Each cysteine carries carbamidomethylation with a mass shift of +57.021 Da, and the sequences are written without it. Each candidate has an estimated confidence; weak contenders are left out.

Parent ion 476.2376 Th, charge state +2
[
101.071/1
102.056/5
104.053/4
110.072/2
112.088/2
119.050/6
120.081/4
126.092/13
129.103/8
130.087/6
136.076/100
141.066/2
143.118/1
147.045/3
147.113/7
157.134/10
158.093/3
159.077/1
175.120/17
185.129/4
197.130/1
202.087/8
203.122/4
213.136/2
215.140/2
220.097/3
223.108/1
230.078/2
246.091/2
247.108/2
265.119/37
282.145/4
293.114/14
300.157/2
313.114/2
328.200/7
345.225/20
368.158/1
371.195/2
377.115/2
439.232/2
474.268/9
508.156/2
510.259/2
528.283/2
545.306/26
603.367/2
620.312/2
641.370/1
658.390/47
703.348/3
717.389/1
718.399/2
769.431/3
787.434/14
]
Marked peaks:
immonium M 104.05
y1-18 129.10
y1-17 130.09
y1 147.11
a2 157.13
b2 185.13
y5 620.31
y6-64 703.35
Best candidate: ALM[+15.9949]DNMIK
Confidence: favoured
Close rivals: ALMDNM[+15.9949]IK [outside chance]

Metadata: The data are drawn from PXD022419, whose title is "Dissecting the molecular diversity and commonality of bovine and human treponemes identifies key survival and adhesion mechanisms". Experimental condition: material: cell pellet. Digest: trypsin. Instrument for these spectra: Q Exactive.